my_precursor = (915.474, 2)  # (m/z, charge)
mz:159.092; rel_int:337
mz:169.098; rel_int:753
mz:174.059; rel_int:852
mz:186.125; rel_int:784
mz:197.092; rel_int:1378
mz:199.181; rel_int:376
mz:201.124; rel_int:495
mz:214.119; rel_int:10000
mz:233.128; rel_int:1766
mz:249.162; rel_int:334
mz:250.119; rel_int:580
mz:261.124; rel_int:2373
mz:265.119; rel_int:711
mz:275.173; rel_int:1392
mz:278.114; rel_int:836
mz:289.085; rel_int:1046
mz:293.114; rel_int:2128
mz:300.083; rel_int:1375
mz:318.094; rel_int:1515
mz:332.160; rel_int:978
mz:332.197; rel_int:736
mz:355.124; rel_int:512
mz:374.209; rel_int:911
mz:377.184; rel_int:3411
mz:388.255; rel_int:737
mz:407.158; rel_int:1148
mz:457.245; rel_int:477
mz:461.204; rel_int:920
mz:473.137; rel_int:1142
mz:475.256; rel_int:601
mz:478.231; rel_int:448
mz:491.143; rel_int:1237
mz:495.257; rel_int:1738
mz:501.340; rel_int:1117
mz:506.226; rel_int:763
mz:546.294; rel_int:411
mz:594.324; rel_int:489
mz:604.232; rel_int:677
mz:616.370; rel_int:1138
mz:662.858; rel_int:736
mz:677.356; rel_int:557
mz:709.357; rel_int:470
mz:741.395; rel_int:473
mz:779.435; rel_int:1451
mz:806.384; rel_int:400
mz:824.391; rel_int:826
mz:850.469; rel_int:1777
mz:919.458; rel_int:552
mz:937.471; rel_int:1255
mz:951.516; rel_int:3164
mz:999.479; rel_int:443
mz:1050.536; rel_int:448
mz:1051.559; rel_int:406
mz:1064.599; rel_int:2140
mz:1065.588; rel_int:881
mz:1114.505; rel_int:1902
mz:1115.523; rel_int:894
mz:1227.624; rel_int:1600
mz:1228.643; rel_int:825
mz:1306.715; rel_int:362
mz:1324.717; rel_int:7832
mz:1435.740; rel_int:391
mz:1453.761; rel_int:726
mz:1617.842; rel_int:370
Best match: VNYEPYLTAYDLIGAK
Certainty: 99%
Modified residues: none
Formula: C86H128N18O26
Calculated monoisotopic mass: 1828.9247 Da
Intensity explained: 66%
Bonds covered: 11 of 15
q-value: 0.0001
Neutral mass: 1828.933 Da
Fragment matches: 275.173 [y3]; 388.255 [y4]; 501.340 [y5]; 616.370 [y6]; 779.435 [y7]; 850.469 [y8]; 951.516 [y9]; 1064.599 [y10]; 1324.717 [y12]; 662.858 [y12(2+)]; 1453.761 [y13]; 214.119 [b2]; 377.184 [b3]; 506.226 [b4]; 201.124 [y2-NH3]; 1306.715 [y12-H2O]; 1435.740 [y13-H2O]; 197.092 [b2-NH3]; 186.125 [a2]; 478.231 [a4]; 233.128 [int(PY-CO)]; 250.119 [int(NY-CO)]; 261.124 [int(PY)]; 265.119 [int(YE-CO)]; 278.114 [int(NY)]; 293.114 [int(YE)]; 374.209 [int(PYL)]; 407.158 [int(NYE)]; 475.256 [int(PYLT)]; 546.294 [int(PYLTA)]; 709.357 [int(PYLTAY)]

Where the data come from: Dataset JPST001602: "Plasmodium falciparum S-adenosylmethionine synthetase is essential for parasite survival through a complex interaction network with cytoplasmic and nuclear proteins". Sample conditions: organism: Plasmodium falciparum; strain: NF54; extract: streptavidin pull-down of biotinylated proteins; method: nanoLC-MS/MS Orbitrap Exploris 480 DDA positive mode. Proteins were proteolysed with trypsin. MS2 fragmentation method: HCD.